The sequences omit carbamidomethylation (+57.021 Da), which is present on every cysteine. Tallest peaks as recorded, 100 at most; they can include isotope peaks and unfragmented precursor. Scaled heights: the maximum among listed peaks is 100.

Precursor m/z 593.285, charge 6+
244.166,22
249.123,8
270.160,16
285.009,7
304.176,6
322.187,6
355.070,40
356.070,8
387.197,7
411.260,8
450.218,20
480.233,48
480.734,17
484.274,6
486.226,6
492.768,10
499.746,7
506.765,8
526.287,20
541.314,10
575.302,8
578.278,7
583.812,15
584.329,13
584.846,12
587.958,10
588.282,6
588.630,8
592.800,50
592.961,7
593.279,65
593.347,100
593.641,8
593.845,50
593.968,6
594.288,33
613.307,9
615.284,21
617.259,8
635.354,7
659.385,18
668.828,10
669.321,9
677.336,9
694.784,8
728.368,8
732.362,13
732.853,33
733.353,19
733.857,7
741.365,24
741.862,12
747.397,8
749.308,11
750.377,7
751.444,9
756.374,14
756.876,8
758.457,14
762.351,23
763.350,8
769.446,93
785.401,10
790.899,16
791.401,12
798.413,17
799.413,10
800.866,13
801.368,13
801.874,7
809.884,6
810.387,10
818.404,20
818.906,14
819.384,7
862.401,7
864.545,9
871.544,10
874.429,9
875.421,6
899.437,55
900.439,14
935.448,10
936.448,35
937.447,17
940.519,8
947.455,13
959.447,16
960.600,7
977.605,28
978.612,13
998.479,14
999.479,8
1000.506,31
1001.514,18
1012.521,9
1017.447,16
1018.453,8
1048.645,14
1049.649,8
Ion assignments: 486.226 y4; 617.259 y5 +M; 1017.447 y9; 615.284 b10^2+; 800.866 b13^2+ +KEN; 936.448 b24^3+; 593.279 prec^6+; 801.368 b13^2+ isotope; 801.874 b13^2+ 2nd isotope; 1018.453 y9 isotope
Putative peptide: IVHHTSFEM[Oxidation]MKENPLVNYTHLPTAMMDHSK
Match confidence: unlikely, 30%
Other candidates: IVHHTSFEMM[Oxidation]KENPLVNYTHLPTAMMDHSK, unlikely, 30%

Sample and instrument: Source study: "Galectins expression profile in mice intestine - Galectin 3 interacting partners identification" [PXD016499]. The sample originates from Mus musculus. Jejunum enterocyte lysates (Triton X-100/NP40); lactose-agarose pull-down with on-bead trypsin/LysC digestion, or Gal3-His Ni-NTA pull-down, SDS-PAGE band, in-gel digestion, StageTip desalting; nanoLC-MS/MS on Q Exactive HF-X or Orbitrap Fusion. Recorded for this sample: strain: C57BL/6; material: jejunum enterocytes. Protease: trypsin. These are HCD spectra.